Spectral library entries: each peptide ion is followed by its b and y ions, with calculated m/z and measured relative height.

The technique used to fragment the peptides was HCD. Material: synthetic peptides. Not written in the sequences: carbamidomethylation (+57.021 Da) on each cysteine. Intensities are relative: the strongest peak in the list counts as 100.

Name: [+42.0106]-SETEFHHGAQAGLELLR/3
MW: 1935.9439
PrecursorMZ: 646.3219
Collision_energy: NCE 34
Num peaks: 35
130.050 48 b1
175.119 44 y1
259.092 9 b2
288.203 10 y2
322.211 2 y5^2
360.140 20 b3
401.287 37 y3
455.688 6 b7^2
484.199 11 b8^2
489.183 6 b4
519.717 12 b9^2
530.330 46 y4
582.828 68 y11^2
583.747 37 b10^2
619.265 10 b11^2
636.251 3 b5
643.414 23 y5
647.776 11 b12^2
651.357 32 y12^2
700.435 100 y6
724.891 28 y13^2
768.839 2 b14^2
771.472 69 y7
773.310 6 b6
789.413 25 y14^2
839.937 48 y15^2
899.531 27 y8
904.458 14 y16^2
910.369 4 b7
967.390 5 b8
970.568 17 y9
1027.589 80 y10
1038.427 10 b9
1164.648 40 y11
1301.707 2 y12

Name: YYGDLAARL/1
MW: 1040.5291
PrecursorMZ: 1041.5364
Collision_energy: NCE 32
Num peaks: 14
288.203 3 y2
327.134 6 b2
359.240 4 y3
384.155 2 b3
430.277 23 y4
499.182 18 b4
543.361 100 y5
612.266 4 b5
658.388 3 y6
683.304 6 b6
715.410 2 y7
754.341 3 b7
878.473 3 y8
910.442 17 b8

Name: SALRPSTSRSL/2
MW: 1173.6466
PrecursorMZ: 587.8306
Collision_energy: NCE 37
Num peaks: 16
132.102 7 y1
159.076 16 b2
219.134 11 y2
272.160 5 b3
374.203 9 y7^2
428.262 27 b4
452.254 4 y8^2
462.267 4 y4
478.767 25 b9^2
508.796 4 y9^2
522.283 11 b10^2
612.346 4 b6
650.347 9 y6
713.394 5 b7
747.400 100 y7
800.426 9 b8

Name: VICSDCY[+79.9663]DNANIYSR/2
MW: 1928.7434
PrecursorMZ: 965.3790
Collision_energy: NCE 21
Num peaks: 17
175.119 5 y1
262.151 7 y2
373.190 23 b3
425.214 49 y3
538.298 5 y4
575.249 5 b5
652.341 17 y5
723.378 6 y6
837.421 5 y7
859.303 100 y13^2
915.845 6 y14^2
952.448 5 y8
1195.478 6 y9
1355.509 13 y10
1470.536 5 y11
1505.544 21 b12
1557.568 16 y12

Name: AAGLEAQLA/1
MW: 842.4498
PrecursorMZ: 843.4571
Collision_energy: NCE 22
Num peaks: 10
200.103 2 b3
313.187 8 b4
331.198 7 y3
402.235 6 y4
442.230 17 b5
513.267 22 b6
531.277 5 y5
641.325 59 b7
701.383 5 y7
754.409 100 b8

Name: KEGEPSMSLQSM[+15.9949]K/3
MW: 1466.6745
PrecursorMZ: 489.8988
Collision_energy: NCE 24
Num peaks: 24
147.113 16 y1
255.123 5 y4^2
258.145 5 b2
271.134 3 b5^2
294.148 5 y2
311.665 11 y5^2
314.650 5 b6^2
315.166 5 b3
355.181 19 y6^2
381.180 35 y3
420.701 14 y7^2
423.687 14 b8^2
444.209 38 b4
480.229 8 b9^2
509.239 65 y4
512.744 8 y9^2
544.258 5 b10^2
622.323 46 y5
628.294 81 b6
709.355 100 y6
759.334 41 b7
840.395 14 y7
846.366 32 b8
959.450 5 b9

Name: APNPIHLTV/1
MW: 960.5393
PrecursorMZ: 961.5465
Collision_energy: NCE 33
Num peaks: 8
283.140 26 b3
380.193 38 b4
469.277 81 y4
493.277 53 b5
630.336 100 b6
679.414 61 y6
743.420 60 b7
844.468 17 b8

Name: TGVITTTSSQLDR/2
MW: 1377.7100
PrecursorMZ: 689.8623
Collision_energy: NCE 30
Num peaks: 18
159.076 18 b2
175.119 13 y1
258.145 100 b3
290.146 5 y2
371.229 14 b4
403.230 3 y3
472.277 6 b5
504.751 1 y9^2
531.289 4 y4
561.293 2 y10^2
618.321 13 y5
705.353 26 y6
761.404 1 b8
806.400 34 y7
907.448 54 y8
1008.496 96 y9
1121.580 35 y10
1220.648 2 y11